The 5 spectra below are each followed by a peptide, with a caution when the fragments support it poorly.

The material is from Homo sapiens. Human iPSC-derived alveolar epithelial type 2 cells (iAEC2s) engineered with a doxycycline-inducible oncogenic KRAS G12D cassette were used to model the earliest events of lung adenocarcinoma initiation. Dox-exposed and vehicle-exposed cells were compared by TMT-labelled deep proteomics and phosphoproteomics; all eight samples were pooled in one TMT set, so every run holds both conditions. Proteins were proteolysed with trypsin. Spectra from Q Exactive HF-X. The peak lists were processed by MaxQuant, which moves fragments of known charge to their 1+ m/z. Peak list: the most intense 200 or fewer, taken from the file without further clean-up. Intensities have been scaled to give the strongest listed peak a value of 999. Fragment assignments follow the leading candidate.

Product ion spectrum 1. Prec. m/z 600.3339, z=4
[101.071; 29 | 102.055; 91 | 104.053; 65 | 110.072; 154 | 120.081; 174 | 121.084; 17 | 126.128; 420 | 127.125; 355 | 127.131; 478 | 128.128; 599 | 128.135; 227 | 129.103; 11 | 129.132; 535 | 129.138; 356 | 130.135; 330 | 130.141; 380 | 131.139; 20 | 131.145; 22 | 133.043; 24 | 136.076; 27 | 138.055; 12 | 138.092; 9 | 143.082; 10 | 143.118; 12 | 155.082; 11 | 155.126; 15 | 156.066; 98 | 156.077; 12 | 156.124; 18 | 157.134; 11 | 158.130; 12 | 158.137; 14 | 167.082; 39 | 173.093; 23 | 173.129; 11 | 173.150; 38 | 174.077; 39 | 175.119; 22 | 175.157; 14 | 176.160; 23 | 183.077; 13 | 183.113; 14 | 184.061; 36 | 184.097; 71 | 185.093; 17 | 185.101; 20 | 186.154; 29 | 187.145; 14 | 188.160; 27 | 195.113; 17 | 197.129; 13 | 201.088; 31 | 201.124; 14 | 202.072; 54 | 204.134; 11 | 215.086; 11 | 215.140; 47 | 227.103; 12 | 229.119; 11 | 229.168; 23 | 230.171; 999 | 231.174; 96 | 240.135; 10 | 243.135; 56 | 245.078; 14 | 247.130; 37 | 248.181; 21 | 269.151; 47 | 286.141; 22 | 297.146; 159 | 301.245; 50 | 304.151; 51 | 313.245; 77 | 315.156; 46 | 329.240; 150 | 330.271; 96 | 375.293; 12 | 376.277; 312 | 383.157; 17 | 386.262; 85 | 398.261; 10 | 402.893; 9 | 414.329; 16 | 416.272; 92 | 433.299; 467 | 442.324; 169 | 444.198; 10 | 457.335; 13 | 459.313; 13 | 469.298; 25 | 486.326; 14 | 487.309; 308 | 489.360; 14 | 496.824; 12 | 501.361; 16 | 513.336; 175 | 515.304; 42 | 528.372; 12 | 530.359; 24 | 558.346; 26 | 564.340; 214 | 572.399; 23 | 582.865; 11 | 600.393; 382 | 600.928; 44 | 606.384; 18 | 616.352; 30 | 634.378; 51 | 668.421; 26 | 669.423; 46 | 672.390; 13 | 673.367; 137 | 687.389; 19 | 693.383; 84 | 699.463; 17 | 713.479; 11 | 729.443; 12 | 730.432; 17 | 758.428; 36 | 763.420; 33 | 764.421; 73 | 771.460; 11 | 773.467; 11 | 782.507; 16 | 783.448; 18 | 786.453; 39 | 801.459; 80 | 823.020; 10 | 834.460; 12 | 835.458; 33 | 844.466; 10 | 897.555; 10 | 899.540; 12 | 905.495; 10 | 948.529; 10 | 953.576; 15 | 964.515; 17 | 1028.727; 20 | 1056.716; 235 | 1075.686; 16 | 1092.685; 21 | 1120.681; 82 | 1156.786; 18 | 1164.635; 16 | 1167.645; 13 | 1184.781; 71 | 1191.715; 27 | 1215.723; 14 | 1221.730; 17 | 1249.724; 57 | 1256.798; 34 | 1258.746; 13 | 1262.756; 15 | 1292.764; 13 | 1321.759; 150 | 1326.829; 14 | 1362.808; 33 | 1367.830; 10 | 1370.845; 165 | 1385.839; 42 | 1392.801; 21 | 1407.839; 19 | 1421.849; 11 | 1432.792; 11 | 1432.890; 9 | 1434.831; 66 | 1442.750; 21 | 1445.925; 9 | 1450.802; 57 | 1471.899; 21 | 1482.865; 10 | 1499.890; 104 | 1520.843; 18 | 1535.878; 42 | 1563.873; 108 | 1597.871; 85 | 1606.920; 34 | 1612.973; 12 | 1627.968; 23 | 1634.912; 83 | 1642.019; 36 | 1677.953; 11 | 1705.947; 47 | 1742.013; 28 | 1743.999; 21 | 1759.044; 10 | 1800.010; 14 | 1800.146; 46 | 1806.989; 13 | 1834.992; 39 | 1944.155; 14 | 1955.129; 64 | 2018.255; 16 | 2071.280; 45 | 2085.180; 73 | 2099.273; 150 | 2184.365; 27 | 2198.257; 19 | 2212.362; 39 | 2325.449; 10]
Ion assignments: 376.28 (y1); 433.30 (y2); 564.34 (y3); 693.38 (y4); 764.42 (y5); 835.46 (y6); 1321.76 (y8); 1450.80 (y9); 1597.87 (y10); 801.46 (b4); 948.53 (b5); 1434.83 (b7); 1563.87 (b8); 1634.91 (b9); 1705.95 (b10); 1834.99 (b11); 416.27 (y2-NH3); 1432.79 (y9-H2O); 783.45 (b4-H2O); 844.47 (b10-H2O++); 773.47 (a4); 1535.88 (a8); 1606.92 (a9); 1677.95 (a10); 1806.99 (a11); 558.35 (internal-K(tmt)EA); 616.35 (internal-EK(tmt)E); 634.38 (internal-FEK(tmt)); 687.39 (internal-EK(tmt)EA); 763.42 (internal-FEK(tmt)E); 102.06 (Imm-E); 104.05 (Imm-M); 120.08 (Imm-F); 230.17 (intact tag); 126.13 (tag reporter); 127.13 (tag reporter); 127.13 (tag reporter); 128.13 (tag reporter); 128.14 (tag reporter); 129.13 (tag reporter); 129.14 (tag reporter); 130.14 (tag reporter); 130.14 (tag reporter); 131.14 (tag reporter); 131.15 (tag reporter); 121.08 (Imm-F 13C); 231.17 (intact tag 13C)
Peptide: (tmt)-TIEK(succ)FEK(tmt)EAAEMGK(tmt) (45%)

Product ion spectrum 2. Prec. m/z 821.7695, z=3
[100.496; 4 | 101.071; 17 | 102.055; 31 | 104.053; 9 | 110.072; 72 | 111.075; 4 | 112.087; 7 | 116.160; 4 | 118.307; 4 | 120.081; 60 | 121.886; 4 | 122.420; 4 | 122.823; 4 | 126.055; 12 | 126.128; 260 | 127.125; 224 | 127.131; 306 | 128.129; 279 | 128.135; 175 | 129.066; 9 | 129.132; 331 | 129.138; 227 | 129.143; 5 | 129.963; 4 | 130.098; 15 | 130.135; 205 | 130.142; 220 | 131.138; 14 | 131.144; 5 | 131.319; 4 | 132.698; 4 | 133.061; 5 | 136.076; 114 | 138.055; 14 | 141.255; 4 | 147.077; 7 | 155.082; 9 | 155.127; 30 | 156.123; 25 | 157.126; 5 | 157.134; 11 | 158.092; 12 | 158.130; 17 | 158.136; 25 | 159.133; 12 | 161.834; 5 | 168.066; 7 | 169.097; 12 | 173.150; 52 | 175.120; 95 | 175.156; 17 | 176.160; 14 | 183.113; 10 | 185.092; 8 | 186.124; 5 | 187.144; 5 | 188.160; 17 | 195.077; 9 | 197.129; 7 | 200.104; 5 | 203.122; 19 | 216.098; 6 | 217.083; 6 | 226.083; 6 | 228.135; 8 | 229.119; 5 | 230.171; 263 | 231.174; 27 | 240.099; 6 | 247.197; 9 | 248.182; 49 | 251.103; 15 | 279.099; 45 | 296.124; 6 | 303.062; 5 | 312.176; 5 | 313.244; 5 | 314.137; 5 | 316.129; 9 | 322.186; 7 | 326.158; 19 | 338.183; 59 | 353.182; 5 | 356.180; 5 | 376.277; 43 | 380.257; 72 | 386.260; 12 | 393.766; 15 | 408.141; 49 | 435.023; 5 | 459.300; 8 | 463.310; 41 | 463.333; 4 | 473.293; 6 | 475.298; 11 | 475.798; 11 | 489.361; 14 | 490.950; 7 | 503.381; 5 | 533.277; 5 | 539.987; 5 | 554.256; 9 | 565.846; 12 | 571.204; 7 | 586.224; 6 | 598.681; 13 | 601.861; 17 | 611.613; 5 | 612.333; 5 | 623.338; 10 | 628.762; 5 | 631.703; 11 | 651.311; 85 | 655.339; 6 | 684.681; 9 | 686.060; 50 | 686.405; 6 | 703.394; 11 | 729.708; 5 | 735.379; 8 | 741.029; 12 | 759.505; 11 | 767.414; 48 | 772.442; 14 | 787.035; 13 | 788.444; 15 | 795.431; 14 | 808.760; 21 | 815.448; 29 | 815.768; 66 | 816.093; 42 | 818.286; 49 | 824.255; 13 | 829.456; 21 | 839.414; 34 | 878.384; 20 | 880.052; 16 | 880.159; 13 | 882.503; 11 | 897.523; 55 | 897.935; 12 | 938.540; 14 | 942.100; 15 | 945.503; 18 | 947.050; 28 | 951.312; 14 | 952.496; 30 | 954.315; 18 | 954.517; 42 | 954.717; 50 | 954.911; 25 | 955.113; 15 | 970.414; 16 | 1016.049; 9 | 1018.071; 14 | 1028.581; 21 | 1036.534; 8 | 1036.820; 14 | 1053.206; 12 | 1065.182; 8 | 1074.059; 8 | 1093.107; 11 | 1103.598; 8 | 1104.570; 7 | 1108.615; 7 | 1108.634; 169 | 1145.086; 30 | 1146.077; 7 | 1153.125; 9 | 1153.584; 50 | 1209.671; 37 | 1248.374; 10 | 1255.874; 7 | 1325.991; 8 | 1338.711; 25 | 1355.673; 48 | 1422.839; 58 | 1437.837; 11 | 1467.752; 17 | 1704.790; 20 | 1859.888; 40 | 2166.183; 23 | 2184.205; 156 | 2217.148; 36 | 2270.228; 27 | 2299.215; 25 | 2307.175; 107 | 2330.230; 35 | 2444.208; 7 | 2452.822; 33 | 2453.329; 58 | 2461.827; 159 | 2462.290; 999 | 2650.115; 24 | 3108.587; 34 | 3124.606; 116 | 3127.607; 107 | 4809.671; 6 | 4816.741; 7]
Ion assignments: 175.12 (y1); 759.51 (y4); 380.26 (y4++); 1108.63 (y7); 612.33 (y8++); 897.52 (y11++); 947.05 (y12++); 1028.58 (y13++); 686.06 (y13+++); 1093.11 (y14++); 767.41 (y15+++); 279.10 (b2); 408.14 (b3); 571.20 (b4); 1355.67 (b9); 1704.79 (b12); 1145.09 (b15++); 158.09 (y1-NH3); 938.54 (y12-NH3++); 251.10 (a2); 815.77 (parent-H2O+++); 102.06 (Imm-E); 112.09 (Imm-R-NH3); 120.08 (Imm-F); 136.08 (Imm-Y); 230.17 (intact tag); 126.13 (tag reporter); 127.13 (tag reporter); 127.13 (tag reporter); 128.13 (tag reporter); 128.14 (tag reporter); 129.13 (tag reporter); 129.14 (tag reporter); 129.14 (tag reporter); 130.14 (tag reporter); 130.14 (tag reporter); 131.14 (tag reporter); 131.14 (tag reporter); 231.17 (intact tag 13C)
Peptide: YDEYVNVK(tmt)DFSDK(tmt)INR (90%)
Mods: a TMT 6/10/11-plex tag on K8 and a TMT 6/10/11-plex tag on K13 | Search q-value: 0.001

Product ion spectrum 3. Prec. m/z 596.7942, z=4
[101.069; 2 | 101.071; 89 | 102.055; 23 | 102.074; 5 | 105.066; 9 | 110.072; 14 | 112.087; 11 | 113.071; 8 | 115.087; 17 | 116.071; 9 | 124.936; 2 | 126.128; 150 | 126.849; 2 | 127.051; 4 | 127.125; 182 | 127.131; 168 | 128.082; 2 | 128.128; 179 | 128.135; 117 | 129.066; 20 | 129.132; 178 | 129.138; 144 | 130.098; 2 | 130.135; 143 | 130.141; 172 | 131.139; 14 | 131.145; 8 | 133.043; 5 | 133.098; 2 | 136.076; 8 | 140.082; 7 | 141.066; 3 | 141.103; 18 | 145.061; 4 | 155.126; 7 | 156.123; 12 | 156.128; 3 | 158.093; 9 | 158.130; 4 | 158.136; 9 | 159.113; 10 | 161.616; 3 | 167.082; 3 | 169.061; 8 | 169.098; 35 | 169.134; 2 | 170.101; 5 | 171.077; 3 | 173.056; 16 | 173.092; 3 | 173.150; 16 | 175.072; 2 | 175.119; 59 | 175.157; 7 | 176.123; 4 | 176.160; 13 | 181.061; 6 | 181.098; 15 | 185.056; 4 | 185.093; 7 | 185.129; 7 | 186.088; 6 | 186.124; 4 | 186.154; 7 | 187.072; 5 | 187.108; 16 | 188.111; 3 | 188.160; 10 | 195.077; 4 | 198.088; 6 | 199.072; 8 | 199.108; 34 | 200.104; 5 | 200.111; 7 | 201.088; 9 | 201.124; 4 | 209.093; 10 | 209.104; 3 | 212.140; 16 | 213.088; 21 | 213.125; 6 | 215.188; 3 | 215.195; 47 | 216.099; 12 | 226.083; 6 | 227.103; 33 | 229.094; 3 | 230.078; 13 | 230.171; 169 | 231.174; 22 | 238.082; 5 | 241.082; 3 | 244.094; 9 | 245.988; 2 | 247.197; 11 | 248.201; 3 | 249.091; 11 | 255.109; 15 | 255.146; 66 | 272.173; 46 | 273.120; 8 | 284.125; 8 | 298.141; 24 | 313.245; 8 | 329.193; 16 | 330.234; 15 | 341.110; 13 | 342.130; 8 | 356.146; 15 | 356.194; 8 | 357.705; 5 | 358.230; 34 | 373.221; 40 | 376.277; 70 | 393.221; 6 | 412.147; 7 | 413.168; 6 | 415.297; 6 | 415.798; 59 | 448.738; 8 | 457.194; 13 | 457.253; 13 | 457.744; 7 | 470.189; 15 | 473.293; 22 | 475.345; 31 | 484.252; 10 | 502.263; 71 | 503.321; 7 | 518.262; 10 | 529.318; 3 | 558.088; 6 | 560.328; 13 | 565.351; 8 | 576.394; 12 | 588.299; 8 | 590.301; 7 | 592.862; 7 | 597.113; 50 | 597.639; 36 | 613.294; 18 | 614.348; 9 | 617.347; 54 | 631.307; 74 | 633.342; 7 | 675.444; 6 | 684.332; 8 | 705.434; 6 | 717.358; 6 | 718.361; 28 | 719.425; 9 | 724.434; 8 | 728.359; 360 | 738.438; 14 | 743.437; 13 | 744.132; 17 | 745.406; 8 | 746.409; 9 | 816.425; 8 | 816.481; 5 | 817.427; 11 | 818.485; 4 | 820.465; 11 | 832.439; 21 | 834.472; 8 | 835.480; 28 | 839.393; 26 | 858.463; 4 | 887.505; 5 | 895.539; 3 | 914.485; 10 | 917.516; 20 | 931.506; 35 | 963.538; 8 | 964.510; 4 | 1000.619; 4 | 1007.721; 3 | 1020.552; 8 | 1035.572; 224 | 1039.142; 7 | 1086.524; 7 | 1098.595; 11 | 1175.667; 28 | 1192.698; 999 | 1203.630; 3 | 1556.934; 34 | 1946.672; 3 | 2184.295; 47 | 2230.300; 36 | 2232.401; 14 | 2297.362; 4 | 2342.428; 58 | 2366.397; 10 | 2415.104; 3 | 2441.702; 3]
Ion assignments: 175.12 (y1); 272.17 (y2); 373.22 (y3); 502.26 (y4); 631.31 (y5); 728.36 (y6); 187.11 (b2); 816.48 (b6); 931.51 (b7); 158.09 (y1-NH3); 255.15 (y2-NH3); 356.19 (y3-NH3); 484.25 (y4-H2O); 613.29 (y5-H2O); 839.39 (y7-NH3); 169.10 (b2-H2O); 298.14 (b3-NH3); 914.49 (b7-NH3); 457.25 (b7-H2O++); 457.74 (b7-NH3++); 159.11 (a2); 230.08 (internal-GDG); 244.09 (internal-DGA); 255.11 (internal-SQG-H2O); 273.12 (internal-SQG); 284.13 (internal-DPA); 356.15 (internal-PEE); 413.17 (internal-DPAE); 457.19 (internal-PEET); 470.19 (internal-PAEGD); 560.33 (internal-SK(tmt)D); 617.35 (internal-GSK(tmt)D); 101.07 (Imm-Q); 102.06 (Imm-E); 112.09 (Imm-R-NH3); 230.17 (intact tag); 126.13 (tag reporter); 127.13 (tag reporter); 127.13 (tag reporter); 128.13 (tag reporter); 128.14 (tag reporter); 129.13 (tag reporter); 129.14 (tag reporter); 130.14 (tag reporter); 130.14 (tag reporter); 131.14 (tag reporter); 131.15 (tag reporter); 102.07 (Imm-Q 13C); 170.10 (b2-H2O 13C); 176.12 (y1 13C); 188.11 (b2 13C); 231.17 (intact tag 13C)
Peptide: VSQGSK(tmt)DPAEGDGAQPEETPR (90%)
Mods: a TMT 6/10/11-plex tag on K6 | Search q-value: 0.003

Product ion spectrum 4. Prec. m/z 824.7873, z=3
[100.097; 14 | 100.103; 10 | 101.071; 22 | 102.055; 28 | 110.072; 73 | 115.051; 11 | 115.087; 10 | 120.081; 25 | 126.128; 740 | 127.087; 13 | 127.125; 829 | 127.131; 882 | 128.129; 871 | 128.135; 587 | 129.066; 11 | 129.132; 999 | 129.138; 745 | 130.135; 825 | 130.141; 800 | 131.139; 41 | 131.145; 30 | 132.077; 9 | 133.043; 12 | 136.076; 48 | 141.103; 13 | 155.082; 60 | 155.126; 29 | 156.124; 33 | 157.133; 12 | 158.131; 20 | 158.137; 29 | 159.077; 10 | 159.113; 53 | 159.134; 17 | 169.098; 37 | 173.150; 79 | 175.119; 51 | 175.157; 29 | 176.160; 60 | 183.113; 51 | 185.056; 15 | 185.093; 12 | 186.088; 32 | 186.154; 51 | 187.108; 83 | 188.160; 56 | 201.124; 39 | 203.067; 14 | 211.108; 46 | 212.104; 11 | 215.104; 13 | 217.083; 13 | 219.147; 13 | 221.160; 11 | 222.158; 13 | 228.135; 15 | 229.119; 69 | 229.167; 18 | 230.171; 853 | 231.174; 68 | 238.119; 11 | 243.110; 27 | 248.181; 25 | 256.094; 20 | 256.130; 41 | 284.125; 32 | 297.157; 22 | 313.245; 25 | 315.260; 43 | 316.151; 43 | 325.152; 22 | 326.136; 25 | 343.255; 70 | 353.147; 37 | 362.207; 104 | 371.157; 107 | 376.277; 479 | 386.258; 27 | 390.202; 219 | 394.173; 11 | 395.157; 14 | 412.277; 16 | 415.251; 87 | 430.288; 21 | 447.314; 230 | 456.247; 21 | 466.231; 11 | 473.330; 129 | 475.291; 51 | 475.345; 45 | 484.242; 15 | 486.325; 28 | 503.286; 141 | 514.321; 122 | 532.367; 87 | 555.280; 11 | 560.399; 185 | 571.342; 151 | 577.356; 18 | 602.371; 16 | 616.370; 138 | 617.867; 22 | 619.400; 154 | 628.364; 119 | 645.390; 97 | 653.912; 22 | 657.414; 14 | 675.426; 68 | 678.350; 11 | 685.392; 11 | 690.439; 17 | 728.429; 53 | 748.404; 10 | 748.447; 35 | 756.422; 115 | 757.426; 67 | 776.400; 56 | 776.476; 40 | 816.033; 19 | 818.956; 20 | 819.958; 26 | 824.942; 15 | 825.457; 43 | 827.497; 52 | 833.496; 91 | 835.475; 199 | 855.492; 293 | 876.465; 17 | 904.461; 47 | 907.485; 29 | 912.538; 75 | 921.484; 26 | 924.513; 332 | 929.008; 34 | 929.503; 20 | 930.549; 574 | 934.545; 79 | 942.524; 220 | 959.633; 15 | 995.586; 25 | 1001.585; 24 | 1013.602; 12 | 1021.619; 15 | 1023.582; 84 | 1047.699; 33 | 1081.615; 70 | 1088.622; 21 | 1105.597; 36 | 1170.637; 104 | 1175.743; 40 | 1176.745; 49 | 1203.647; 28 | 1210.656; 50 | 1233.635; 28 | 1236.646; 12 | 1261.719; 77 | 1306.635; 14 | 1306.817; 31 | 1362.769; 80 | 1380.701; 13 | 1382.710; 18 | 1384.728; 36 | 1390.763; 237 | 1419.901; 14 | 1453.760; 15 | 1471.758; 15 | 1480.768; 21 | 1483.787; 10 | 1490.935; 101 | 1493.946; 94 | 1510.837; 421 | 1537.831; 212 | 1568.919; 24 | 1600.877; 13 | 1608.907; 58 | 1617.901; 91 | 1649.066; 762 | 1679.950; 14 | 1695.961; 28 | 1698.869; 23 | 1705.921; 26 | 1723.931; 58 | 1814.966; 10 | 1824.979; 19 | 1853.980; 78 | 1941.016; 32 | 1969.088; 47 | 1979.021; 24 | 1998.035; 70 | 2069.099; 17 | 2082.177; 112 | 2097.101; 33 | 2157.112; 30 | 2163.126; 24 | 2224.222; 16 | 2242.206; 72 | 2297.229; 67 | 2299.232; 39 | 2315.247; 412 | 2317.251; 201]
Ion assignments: 376.28 (y1); 475.35 (y2); 532.37 (y3); 619.40 (y4); 748.45 (y5); 835.48 (y6); 934.55 (y7); 1081.62 (y8); 1210.66 (y9); 1695.96 (y11); 1969.09 (y13); 2082.18 (y14); 390.20 (b1); 503.29 (b2); 616.37 (b3); 776.40 (b4); 904.46 (b5); 1261.72 (b6); 1390.76 (b7); 1537.83 (b8); 818.96 (b9++); 1723.93 (b10); 602.37 (y4-NH3); 1705.92 (b10-H2O); 1979.02 (b13-H2O); 362.21 (a1); 475.29 (a2); 748.40 (a4); 876.47 (a5); 1362.77 (a7); 316.15 (internal-VSE); 101.07 (Imm-Q); 102.06 (Imm-E); 120.08 (Imm-F); 133.04 (Imm-C(cam)); 230.17 (intact tag); 126.13 (tag reporter); 127.13 (tag reporter); 127.13 (tag reporter); 128.13 (tag reporter); 128.14 (tag reporter); 129.13 (tag reporter); 129.14 (tag reporter); 130.14 (tag reporter); 130.14 (tag reporter); 131.14 (tag reporter); 131.15 (tag reporter); 231.17 (intact tag 13C)
Peptide: (tmt)-C(cam)LLC(cam)QK(tmt)EFVSESGVK(tmt) as its M+1 isotope (90%)
Mods: a TMT 6/10/11-plex tag on the N-terminus, carbamidomethylation on C1, carbamidomethylation on C4, a TMT 6/10/11-plex tag on K6 and a TMT 6/10/11-plex tag on K15
Probably mixed in: (tmt)-GQVGGQVSVEVDSAPGTDLAK(tmt) [z=3] - 415.25 (b2); 447.31 (y2); 514.32 (b3); 560.40 (y3); 571.34 (b4); 628.36 (b5); 675.43 (y4); 756.42 (b6); 776.48 (y5); 833.50 (y6); 855.49 (b7); 930.55 (y7); 942.52 (b8); 1001.59 (y8); 1088.62 (y9); 1170.64 (b10); 1203.65 (y10); 1384.73 (b12); 1471.76 (b13)

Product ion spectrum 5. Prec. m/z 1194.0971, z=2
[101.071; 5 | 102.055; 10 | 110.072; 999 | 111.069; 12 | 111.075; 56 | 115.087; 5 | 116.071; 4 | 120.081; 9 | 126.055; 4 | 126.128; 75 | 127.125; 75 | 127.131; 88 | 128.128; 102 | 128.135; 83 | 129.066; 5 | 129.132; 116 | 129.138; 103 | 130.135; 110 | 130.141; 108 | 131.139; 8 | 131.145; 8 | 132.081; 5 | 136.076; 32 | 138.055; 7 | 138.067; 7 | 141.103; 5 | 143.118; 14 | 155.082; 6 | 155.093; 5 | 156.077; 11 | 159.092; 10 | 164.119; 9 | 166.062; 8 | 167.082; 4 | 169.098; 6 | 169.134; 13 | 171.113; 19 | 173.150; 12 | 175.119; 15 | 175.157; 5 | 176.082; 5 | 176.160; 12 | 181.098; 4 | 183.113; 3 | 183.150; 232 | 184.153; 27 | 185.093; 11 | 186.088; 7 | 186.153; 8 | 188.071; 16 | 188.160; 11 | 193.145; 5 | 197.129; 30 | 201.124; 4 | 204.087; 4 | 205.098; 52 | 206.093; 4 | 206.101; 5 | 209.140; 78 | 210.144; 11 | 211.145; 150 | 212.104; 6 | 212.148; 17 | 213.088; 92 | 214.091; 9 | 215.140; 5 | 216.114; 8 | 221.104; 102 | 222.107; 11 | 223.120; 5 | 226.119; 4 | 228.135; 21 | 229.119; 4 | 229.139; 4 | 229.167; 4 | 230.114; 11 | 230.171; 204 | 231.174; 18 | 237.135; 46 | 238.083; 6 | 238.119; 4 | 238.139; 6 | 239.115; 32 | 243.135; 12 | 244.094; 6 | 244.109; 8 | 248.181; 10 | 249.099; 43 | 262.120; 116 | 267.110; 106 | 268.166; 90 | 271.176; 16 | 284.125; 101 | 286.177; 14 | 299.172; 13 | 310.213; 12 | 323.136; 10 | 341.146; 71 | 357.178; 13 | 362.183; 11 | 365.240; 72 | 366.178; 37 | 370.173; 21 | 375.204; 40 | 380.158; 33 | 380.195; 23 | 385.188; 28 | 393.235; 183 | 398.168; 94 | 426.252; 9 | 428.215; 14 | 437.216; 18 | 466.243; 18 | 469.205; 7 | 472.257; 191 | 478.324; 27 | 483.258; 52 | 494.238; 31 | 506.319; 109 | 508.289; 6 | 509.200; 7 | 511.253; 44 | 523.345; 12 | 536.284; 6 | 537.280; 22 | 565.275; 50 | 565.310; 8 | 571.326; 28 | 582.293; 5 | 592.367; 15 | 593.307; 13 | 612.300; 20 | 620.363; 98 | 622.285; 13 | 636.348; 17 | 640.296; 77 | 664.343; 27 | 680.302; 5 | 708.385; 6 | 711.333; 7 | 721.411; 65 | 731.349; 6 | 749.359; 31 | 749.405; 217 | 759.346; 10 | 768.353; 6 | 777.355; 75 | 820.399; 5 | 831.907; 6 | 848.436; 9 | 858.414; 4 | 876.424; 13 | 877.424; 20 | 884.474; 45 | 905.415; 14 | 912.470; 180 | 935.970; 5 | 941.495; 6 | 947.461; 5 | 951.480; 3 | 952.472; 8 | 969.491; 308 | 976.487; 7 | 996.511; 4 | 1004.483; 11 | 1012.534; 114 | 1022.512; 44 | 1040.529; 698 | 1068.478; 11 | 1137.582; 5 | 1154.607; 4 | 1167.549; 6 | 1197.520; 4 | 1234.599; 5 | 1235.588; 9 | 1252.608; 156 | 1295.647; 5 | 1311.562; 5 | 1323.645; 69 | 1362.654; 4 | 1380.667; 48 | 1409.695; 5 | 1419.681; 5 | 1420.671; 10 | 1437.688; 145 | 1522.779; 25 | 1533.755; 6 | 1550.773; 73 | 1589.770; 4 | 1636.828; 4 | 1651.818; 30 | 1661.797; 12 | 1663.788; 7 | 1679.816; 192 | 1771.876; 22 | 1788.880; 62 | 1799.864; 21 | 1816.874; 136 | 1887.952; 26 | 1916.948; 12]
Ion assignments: 205.10 (y1); 262.12 (y2); 375.20 (y3); 472.26 (y4); 571.33 (y5); 708.39 (y6); 393.24 (b1); 506.32 (b2); 620.36 (b3); 749.41 (b4); 912.47 (b5); 969.49 (b6); 1040.53 (b7); 1137.58 (b8); 1252.61 (b9); 1323.65 (b10); 1380.67 (b11); 1437.69 (b12); 1550.77 (b13); 1679.82 (b14); 1816.87 (b15); 244.11 (y2-H2O); 951.48 (b6-H2O); 952.47 (b6-NH3); 1022.51 (b7-H2O); 1234.60 (b9-H2O); 1235.59 (b9-NH3); 1362.65 (b11-H2O); 1419.68 (b12-H2O); 1420.67 (b12-NH3); 1533.76 (b13-NH3); 1661.80 (b14-H2O); 1799.86 (b15-NH3); 365.24 (a1); 478.32 (a2); 592.37 (a3); 721.41 (a4); 884.47 (a5); 941.50 (a6); 1012.53 (a7); 1295.65 (a10); 1409.70 (a12); 1522.78 (a13); 1651.82 (a14); 1788.88 (a15); 101.07 (internal-GA-CO); 129.07 (internal-GA); 141.10 (internal-AP-CO); 143.12 (internal-GL-CO); 169.10 (internal-AP); 169.13 (internal-VP-CO); 171.11 (internal-GL); 183.15 (internal-PL-CO); 185.09 (internal-PD-CO); 186.09 (internal-AGG); 197.13 (internal-VP); 209.14 (internal-HV-CO); 211.15 (internal-PL); 213.09 (internal-PD); 215.14 (internal-LE-CO); 226.12 (internal-GAP); 228.14 (internal-LN); 237.14 (internal-HV); 239.12 (internal-EH-CO); 243.14 (internal-LE); 244.09 (internal-NE); 249.10 (internal-EH-H2O); 267.11 (internal-EH); 268.17 (internal-PLG); 284.13 (internal-APD); 299.17 (internal-AGGL); 310.21 (internal-VPL); 341.15 (internal-GAPD); 357.18 (internal-LNE); 362.18 (internal-LEH-H2O); 366.18 (internal-EHV); 380.20 (internal-LEH); 398.17 (internal-PDAGG); 437.22 (internal-GLEH); 511.25 (internal-PDAGGL); 102.06 (Imm-E); 110.07 (Imm-H); 136.08 (Imm-Y); 159.09 (Imm-W); 230.17 (intact tag); 126.13 (tag reporter); 127.13 (tag reporter); 127.13 (tag reporter); 128.13 (tag reporter); 128.14 (tag reporter); 129.13 (tag reporter); 129.14 (tag reporter); 130.14 (tag reporter); 130.14 (tag reporter); 131.14 (tag reporter); 131.15 (tag reporter); 111.08 (Imm-H 13C); 184.15 (internal-PL-CO 13C); 206.10 (y1 13C); 210.14 (internal-HV-CO 13C); 212.15 (internal-PL 13C); 214.09 (internal-PD 13C); 229.14 (internal-LN 13C); 231.17 (intact tag 13C); 238.14 (internal-HV 13C)
Peptide: (tmt)-YLNEYGAPDAGGLEHVPLGW (99%)
Mods: a TMT 6/10/11-plex tag on the N-terminus | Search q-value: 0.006